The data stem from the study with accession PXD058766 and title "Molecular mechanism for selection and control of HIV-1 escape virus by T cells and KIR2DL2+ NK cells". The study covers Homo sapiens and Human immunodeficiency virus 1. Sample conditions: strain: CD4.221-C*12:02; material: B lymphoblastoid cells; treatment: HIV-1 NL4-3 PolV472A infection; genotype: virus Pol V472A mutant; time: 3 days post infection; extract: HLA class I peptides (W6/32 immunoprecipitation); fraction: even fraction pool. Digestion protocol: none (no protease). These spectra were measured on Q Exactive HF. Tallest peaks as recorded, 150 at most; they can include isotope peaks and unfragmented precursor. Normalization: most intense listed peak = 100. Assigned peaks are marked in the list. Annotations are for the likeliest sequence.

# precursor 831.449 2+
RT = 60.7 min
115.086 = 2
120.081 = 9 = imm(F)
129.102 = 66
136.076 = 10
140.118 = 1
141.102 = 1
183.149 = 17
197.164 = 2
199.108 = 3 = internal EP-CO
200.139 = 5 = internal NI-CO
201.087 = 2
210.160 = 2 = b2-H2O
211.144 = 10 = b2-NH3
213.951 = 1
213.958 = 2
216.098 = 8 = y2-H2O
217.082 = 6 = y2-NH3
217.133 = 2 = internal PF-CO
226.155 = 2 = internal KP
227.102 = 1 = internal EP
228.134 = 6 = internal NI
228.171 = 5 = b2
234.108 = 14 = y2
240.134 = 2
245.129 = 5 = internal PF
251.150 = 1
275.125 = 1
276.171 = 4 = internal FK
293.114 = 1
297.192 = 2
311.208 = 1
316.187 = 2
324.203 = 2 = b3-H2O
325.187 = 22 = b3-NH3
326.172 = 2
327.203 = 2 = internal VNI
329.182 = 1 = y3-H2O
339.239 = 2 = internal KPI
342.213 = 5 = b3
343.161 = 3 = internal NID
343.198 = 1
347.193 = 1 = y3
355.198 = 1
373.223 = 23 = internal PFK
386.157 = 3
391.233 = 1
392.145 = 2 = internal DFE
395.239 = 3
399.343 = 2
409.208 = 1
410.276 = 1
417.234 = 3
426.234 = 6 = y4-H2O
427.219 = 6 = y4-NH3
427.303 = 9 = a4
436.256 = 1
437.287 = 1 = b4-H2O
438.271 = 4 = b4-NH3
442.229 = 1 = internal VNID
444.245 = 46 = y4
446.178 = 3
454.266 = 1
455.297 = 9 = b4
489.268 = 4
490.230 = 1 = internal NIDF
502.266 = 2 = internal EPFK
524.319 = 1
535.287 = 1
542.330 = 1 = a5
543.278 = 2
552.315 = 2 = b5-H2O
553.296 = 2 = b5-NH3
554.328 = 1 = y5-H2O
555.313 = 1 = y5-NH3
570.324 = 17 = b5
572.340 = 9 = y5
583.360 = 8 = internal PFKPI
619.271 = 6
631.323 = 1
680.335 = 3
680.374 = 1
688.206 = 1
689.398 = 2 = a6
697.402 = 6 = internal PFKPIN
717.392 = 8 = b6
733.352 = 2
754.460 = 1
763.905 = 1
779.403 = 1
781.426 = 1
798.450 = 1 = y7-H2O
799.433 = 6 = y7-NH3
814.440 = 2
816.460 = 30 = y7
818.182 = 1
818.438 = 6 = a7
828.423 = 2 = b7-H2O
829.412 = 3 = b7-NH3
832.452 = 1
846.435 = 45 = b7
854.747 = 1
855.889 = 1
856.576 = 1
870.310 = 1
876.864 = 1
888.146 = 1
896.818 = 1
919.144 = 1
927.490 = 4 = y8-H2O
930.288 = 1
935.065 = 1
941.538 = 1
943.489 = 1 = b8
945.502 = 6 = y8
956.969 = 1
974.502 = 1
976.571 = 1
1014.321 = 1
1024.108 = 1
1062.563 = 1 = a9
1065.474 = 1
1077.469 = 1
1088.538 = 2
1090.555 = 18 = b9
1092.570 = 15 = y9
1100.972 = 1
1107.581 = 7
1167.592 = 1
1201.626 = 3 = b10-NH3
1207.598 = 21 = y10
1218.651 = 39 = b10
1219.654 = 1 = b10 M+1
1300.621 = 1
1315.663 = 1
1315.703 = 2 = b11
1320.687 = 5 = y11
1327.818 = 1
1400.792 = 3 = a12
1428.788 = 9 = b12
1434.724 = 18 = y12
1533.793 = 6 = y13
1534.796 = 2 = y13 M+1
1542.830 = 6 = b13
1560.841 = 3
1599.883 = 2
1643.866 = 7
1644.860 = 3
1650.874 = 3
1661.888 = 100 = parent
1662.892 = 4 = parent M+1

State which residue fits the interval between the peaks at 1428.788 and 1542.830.
With a residue mass of 114.043, asparagine (N) matches the gap of 114.042.

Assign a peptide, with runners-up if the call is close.
KVNIDFEPFKPINT
How sure: 99%

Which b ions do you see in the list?
b2, b3, b4, b5, b6, b7, b8, b9, b10, b11, b12 and b13.

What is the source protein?
Eukaryotic peptide chain release factor subunit 1 (ETF1, P62495, Homo sapiens), residues 109 to 122.